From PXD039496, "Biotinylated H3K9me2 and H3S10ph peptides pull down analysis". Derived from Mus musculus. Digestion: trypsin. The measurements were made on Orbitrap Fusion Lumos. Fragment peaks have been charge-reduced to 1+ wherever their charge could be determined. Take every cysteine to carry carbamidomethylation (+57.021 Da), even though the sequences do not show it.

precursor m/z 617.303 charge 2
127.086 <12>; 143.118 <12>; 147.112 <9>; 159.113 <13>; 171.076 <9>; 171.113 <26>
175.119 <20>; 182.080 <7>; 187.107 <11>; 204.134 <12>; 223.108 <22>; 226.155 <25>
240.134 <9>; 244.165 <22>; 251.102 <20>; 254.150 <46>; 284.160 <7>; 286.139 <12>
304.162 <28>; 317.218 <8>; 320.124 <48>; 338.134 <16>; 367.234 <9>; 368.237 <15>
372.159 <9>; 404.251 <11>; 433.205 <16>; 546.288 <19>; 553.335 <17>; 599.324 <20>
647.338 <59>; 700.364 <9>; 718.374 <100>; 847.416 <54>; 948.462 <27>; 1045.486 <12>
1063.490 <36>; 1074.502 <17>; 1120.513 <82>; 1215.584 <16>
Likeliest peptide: LGS[Formyl]TEATIEER (strong, 85%)
Monoisotopic mass: 1232.5885 Da; Matched intensity: 55%; Backbone bonds with an ion: 10 of 10; Protein's organism: Mus musculus
Peak identities:
175.12,y1
304.16,y2
433.21,y3
546.29,y4
647.34,y5
718.37,y6
847.42,y7
948.46,y8
1063.49,y9
1120.51,y10
171.11,b2
286.14,b3
700.36,y6-H2O
1045.49,y9-H2O
143.12,a2